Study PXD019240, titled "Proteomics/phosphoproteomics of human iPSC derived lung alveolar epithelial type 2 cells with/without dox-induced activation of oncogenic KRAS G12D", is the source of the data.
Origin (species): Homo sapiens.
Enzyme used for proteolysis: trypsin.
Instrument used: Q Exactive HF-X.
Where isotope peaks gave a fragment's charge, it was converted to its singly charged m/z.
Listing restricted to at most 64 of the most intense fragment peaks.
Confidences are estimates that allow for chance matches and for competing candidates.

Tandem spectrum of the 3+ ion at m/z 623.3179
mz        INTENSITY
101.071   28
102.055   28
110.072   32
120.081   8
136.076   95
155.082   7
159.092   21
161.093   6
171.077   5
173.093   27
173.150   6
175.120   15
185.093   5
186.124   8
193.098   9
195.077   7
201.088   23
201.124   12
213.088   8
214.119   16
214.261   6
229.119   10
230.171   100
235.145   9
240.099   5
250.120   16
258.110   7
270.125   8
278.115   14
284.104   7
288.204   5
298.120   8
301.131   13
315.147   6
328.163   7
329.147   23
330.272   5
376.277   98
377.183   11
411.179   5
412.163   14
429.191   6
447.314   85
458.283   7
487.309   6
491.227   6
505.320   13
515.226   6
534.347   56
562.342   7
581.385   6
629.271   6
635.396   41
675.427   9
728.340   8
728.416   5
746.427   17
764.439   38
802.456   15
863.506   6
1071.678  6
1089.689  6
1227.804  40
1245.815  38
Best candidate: AEQWNVNYVETSAK(tmt) [0.99]
Modified residues: a TMT 6/10/11-plex tag on K14
Elemental formula: C80[13C]4H127N20[15N]O27
Theoretical neutral mass: 1866.9315 Da
Share of listed intensity explained: 72%
Bonds covered: 11 of 13
From protein: Ras-related protein Ral-A (RALA, P11233)
Species: Homo sapiens
Peak assignments:
ion	m/z
imm. Q	101.071
imm. E	102.055
imm. Y	136.076
imm. W	159.092
a2	173.093
int. NV-CO	186.124
b2	201.088
int. VE-CO	201.124
int. NV	214.119
int. VE	229.119
intact tag	230.171
int. EQ-H2O	240.099
int. NY-CO	250.120
int. EQ	258.110
int. NY	278.115
int. WN	301.131
int. QW	315.147
int. NVN	328.163
b3	329.147
y1	376.277
int. VNY	377.183
int. QWN	429.191
y2	447.314
int. NVNY	491.227
b4	515.226
y3	534.347
b5	629.271
y4	635.396
b6	728.340
y5-H2O	746.427
y5	764.439
y6	863.506